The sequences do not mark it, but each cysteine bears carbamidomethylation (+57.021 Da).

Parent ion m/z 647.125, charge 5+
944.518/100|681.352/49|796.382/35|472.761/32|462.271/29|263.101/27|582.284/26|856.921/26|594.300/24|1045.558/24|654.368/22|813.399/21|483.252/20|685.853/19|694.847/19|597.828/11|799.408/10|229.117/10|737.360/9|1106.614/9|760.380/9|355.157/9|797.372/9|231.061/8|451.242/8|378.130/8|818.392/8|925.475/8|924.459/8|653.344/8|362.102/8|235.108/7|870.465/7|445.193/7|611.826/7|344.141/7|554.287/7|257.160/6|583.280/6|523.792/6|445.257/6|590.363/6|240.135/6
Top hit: RFFMVDKQGLLFDDMDDLTPEQKPFAK 0.99
PTMs: none
Chemical formula: C147H223N35O43S2
Matched intensity: 77%
Protein match: Malolactic enzyme (IGS65_008360, A0AAX1K1Q5)
Residues: 319-345
Species: Streptococcus mutans
Precursor neutral mass: 3230.589 Da
Residues the ladder does not order: R1-F3, Q8-L10, L11-D13, D16-L18, P20-Q22, P24-K27
Marked peaks:
  229.117 int(DL)
  231.061 int(DD)
  235.108 int(FD-28)
  257.160 int(KQ)
  263.101 int(FD)
  344.141 int(DDL)
  355.157 int(PEQ)
  362.102 int(DDM)
  378.130 int(FDD)
  445.193 int(DDLT)
  451.242 b3
  462.271 y4
  472.761 y8^2+
  483.252 int(PEQK)
  554.287 a4
  582.284 b4
  590.363 y5
  611.826 b10^2+
  681.352 b5
  685.853 y12-18^2+
  694.847 y12^2+
  760.380 y13^2+
  796.382 b6
  799.408 b13^2+
  856.921 b14^2+
  924.459 b7
  944.518 y8
  1045.558 y9

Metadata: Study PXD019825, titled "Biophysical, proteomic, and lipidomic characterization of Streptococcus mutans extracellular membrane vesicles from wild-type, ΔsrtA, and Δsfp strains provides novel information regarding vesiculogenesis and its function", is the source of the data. Source organism: Streptococcus mutans serotype C. The sample: material: cytoplasmic membrane; medium: Terleckyj defined medium; genotype: srtA deletion. The sample was digested using trypsin. Data acquired on Q Exactive HF.